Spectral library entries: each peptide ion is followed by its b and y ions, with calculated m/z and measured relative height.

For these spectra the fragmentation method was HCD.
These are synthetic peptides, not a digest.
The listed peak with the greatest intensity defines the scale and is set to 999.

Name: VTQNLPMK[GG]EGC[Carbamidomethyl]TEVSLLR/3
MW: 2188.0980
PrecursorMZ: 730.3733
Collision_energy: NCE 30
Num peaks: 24
175.1190 80 y(1)
201.1234 100 b(2)
288.2030 50 y(2)
329.1819 30 b(3)
401.2871 40 y(3)
443.2249 120 b(4)
488.3191 210 y(4)
556.3090 130 b(5)
587.3875 190 y(5)
703.3588 160 y(11)++
716.4301 160 y(6)
768.8791 70 y(12)++
784.4022 10 b(7)
817.4055 999 y(13)++
873.9475 130 y(14)++
930.9689 30 y(15)++
977.5084 90 y(8)
994.9982 10 y(16)++
1034.5299 290 y(9)
1045.5221 10 y(17)++
1163.5725 200 y(10)
1405.7104 50 y(11)
1536.7509 20 y(12)
1633.8036 40 y(13)

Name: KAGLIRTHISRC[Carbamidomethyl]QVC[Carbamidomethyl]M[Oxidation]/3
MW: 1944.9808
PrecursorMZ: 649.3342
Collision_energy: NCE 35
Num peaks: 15
166.0532 999 y(1)
200.1394 115 b(2)
326.0839 384 y(2)
370.2449 19 b(4)
425.1523 19 y(3)
439.2720 96 b(8)++
495.8140 38 b(9)++
697.3959 134 b(12)++
761.4252 173 b(13)++
810.9594 115 b(14)++
873.9316 423 y(14)++
890.9747 38 b(15)++
909.4502 653 y(15)++
956.3747 77 y(7)
1069.4587 19 y(8)

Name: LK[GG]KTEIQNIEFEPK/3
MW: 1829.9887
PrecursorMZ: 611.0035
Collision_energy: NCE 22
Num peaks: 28
147.1128 30 y(1)
244.1656 639 y(2)
356.2292 90 b(2)
357.7109 40 b(5)++
373.2082 70 y(3)
381.7053 50 y(6)++
414.2529 170 b(6)++
438.7267 40 y(7)++
478.2822 490 b(7)++
502.7560 110 y(8)++
520.2766 240 y(4)
535.3036 400 b(8)++
559.2980 90 y(9)++
585.3719 30 b(4)
591.8457 509 b(9)++
649.3192 999 y(5)
656.3670 230 b(10)++
714.4145 170 b(5)
729.9012 120 b(11)++
738.3907 300 y(12)++
762.4033 370 y(6)
794.4225 619 b(12)++
827.4985 210 b(6)
859.4596 230 y(13)++
876.4462 739 y(7)
955.5571 90 b(7)
1004.5048 180 y(8)
1069.6000 70 b(8)

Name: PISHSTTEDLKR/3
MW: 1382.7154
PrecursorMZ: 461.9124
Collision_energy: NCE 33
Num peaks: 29
175.1190 619 y(1)
208.6526 330 y(3)++
211.1441 240 b(2)
218.1212 190 b(4)++
261.6372 120 b(5)++
266.1661 120 y(4)++
298.1761 80 b(3)
303.2139 270 y(2)
312.1610 40 b(6)++
330.6874 60 y(5)++
381.2112 130 y(6)++
416.2980 470 y(3)
431.7351 40 y(7)++
435.2350 160 b(4)
475.2511 160 y(8)++
484.7196 70 b(9)++
522.2671 70 b(5)
531.3250 549 y(4)
543.7805 509 y(9)++
587.2966 899 y(10)++
605.3091 80 b(11)++
623.3148 40 b(6)
643.8386 410 y(11)++
660.3675 519 y(5)
761.4152 629 y(6)
862.4629 490 y(7)
949.4949 999 y(8)
968.4319 90 b(9)
1086.5538 30 y(9)

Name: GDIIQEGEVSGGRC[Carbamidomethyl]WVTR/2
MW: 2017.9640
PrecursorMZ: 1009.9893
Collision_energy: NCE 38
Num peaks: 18
175.1190 500 y(1)
276.1666 100 y(2)
286.1397 824 b(3)
375.2350 100 y(3)
399.2238 200 b(4)
527.2824 25 b(5)
539.7642 25 y(9)++
561.3143 150 y(4)
589.2984 225 y(10)++
656.3250 25 b(6)
682.3304 575 y(12)++
721.3450 175 y(5)
746.8517 75 y(13)++
810.8810 150 y(14)++
867.4230 125 y(15)++
923.9651 999 y(16)++
1177.5895 25 y(10)
1363.6536 25 y(12)

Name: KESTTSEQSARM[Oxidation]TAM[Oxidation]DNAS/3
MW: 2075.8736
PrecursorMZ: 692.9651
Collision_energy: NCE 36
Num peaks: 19
106.0499 190 y(1)
177.0870 230 y(2)
258.1448 110 b(2)
291.1299 30 y(3)
345.1768 50 b(3)
382.1771 50 b(7)++
446.2064 110 b(8)++
489.7224 50 b(9)++
547.2722 110 b(5)
603.2914 170 b(11)++
676.8091 150 b(12)++
727.3330 400 b(13)++
762.8516 999 b(14)++
763.3469 869 b(7)
836.3693 589 b(15)++
891.4054 100 b(8)
893.8828 490 b(16)++
950.9042 400 b(17)++
978.4374 50 b(9)

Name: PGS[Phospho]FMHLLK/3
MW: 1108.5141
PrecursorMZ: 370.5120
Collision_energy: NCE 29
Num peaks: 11
147.1128 999 y(1)
155.0815 110 b(2)
255.6736 220 y(4)++
260.1969 539 y(2)
322.0799 130 b(3)
369.1275 569 b(6)++
373.2809 360 y(3)
510.3398 400 y(4)
600.1888 90 b(5)
641.3803 340 y(5)
737.2477 250 b(6)

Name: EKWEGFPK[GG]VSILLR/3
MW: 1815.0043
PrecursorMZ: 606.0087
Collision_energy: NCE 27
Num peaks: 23
175.1190 30 y(1)
258.1448 20 b(2)
288.2030 30 y(2)
401.2871 80 y(3)
444.2242 50 b(3)
471.8084 10 y(7)++
514.3712 80 y(4)
520.3348 999 y(8)++
558.7773 40 b(8)++
573.2667 50 b(4)
593.8690 40 y(9)++
601.4032 450 y(5)
608.3115 40 b(9)++
622.3797 30 y(10)++
630.2882 20 b(5)
686.9010 20 y(11)++
700.4716 260 y(6)
777.3566 130 b(6)
779.9407 80 y(12)++
874.4094 10 b(7)
942.6095 30 y(7)
1039.6622 50 y(8)
1116.5472 10 b(8)

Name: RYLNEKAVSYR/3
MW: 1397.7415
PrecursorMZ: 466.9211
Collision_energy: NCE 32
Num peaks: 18
175.1190 90 y(1)
320.1717 70 b(2)
338.1823 30 y(2)
362.2110 50 y(6)++
402.7218 20 b(6)++
425.2143 340 y(3)
433.2558 150 b(3)
438.2403 200 b(7)++
487.7745 20 b(8)++
524.2827 519 y(4)
531.2905 10 b(9)++
547.2987 300 b(4)
595.3198 999 y(5)
676.3413 440 b(5)
723.4148 120 y(6)
804.4363 100 b(6)
852.4574 30 y(7)
875.4734 20 b(7)

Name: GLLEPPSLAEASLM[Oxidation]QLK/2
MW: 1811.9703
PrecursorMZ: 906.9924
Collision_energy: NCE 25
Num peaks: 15
171.1128 20 b(2)
284.1969 70 b(3)
413.2395 60 b(4)
510.2922 10 b(5)
652.3500 10 y(12)++
700.8763 999 y(13)++
735.4069 10 y(6)
765.3976 20 y(14)++
806.4440 10 y(7)
807.4611 20 b(8)
935.4866 20 y(8)
1006.5237 30 y(9)
1007.5408 10 b(10)
1303.6926 30 y(12)
1400.7454 180 y(13)

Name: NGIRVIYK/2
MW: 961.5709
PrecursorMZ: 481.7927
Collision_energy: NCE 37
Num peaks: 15
147.1128 999 y(1)
172.0717 70 b(2)
221.1321 480 b(4)++
270.6663 50 b(5)++
285.1557 40 b(3)
310.1761 410 y(2)
423.2602 70 y(3)
424.7713 70 y(7)++
441.2568 260 b(4)
540.3253 559 b(5)
653.4093 979 b(6)
678.4297 60 y(5)
791.5138 40 y(6)
816.4727 440 b(7)
848.5353 180 y(7)